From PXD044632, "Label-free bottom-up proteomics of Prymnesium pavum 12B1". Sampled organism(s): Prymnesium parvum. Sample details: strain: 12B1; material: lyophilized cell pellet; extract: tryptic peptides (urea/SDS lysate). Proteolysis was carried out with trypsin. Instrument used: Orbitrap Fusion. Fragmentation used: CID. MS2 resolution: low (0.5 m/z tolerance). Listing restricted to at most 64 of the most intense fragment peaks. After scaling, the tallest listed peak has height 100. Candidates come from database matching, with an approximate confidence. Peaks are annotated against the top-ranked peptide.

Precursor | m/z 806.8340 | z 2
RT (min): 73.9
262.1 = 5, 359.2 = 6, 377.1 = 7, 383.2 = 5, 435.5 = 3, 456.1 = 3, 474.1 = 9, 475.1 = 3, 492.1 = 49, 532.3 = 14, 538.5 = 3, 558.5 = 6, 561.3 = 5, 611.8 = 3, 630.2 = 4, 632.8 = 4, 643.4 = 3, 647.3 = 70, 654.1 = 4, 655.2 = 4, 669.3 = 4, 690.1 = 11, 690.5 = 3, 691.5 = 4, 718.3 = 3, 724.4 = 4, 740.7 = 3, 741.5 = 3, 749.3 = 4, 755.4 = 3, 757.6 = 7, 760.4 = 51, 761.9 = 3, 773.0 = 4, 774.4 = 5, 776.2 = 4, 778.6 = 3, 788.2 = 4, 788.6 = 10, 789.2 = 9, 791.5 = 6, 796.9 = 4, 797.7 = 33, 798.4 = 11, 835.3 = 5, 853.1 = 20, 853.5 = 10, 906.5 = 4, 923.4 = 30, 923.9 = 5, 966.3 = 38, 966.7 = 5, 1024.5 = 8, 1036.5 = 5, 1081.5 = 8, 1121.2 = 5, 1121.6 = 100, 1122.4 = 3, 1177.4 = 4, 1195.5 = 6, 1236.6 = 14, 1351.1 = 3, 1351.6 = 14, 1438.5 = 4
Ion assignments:
| m/z | ion |
|---|---|
| 532.3 | y_4 |
| 647.3 | y_5 +D |
| 760.4 | y_6 +I |
| 923.4 | y_7 +Y |
| 1024.5 | y_8 +T |
| 1121.6 | y_9 +P |
| 1236.6 | y_10 +D |
| 1351.6 | y_11 +D |
| 262.1 | b_2 +C[Carbamidomethyl]T |
| 377.1 | b_3 +D |
| 492.1 | b_4 +D |
| 690.1 | b_6 +PT |
| 853.1 | b_7 +Y |
| 966.3 | b_8 +I |
| 1081.5 | b_9 +D |
| 1195.5 | b_10 +N |
| 1438.5 | b_12 +GW |
| 359.2 | b_3-H2O |
| 474.1 | b_4-H2O |
| 835.3 | b_7-H2O |
| 1177.4 | b_10-H2O |
| 797.7 | precursor-H2O++ |
Sequences that fit:
* C[Carbamidomethyl]TDDPTYIDNGWR - 0.99
Theoretical neutral mass: 1611.6624 Da | Mass error: -5.5 ppm | Intensity explained: 73% | Protein's organism: Prymnesium parvum | Precursor neutral mass: 1611.653 Da